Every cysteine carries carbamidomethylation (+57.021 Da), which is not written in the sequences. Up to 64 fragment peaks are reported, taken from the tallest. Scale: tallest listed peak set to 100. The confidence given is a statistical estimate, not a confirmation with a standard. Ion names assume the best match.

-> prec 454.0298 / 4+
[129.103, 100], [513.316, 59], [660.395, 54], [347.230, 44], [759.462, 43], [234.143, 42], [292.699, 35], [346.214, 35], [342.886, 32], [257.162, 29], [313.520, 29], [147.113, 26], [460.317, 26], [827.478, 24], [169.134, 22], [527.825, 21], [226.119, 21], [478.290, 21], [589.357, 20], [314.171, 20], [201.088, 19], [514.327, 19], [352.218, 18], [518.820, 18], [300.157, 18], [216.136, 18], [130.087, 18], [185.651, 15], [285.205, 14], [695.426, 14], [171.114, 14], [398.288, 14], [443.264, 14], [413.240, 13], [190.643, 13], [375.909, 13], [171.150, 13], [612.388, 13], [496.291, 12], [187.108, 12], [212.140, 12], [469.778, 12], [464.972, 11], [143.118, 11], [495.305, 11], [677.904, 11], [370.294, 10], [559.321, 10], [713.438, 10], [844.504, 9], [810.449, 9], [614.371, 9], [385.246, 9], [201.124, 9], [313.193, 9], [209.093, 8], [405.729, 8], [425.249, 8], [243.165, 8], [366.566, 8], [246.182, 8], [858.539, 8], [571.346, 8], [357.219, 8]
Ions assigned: 147.113 (y1) | 234.143 (y2) | 347.230 (y3) | 460.317 (y4) | 589.357 (y5) | 660.395 (y6) | 759.462 (y7) | 858.539 (y8) | 285.205 (b2) | 398.288 (b3) | 513.316 (b4) | 257.162 (b4 2+) | 612.388 (b5) | 713.438 (b6) | 357.219 (b6 2+) | 827.478 (b7) | 478.290 (b8 2+) | 527.825 (b9 2+) | 352.218 (b9 3+) | 385.246 (b10 3+) | 129.103 (y1-H2O) | 130.087 (y1-NH3) | 216.136 (y2-H2O) | 571.346 (y5-H2O) | 190.643 (b3-H2O 2+) | 495.305 (b4-H2O) | 496.291 (b4-NH3) | 695.426 (b6-H2O) | 810.449 (b7-NH3) | 405.729 (b7-NH3 2+) | 469.778 (b8-NH3 2+) | 518.820 (b9-H2O 2+) | 370.294 (a3) | 143.118 (internal-VA-CO) | 171.114 (internal-VA) | 201.088 (internal-AE) | 201.124 (internal-VT) | 300.157 (internal-VAE) | 314.171 (internal-AEI) | 413.240 (internal-VAEI) | 443.264 (internal-VTNK)
Proposed peptides:
* RKIDVTNKVVAEILSK 99%
PTMs: none
Elemental formula: C80H145N23O24
Calculated monoisotopic mass: 1812.0833 Da
Measured neutral mass: 1812.090 Da
Residues the ladder does not order: R1-K2

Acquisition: Taxon: Homo sapiens. Frag. method: HCD.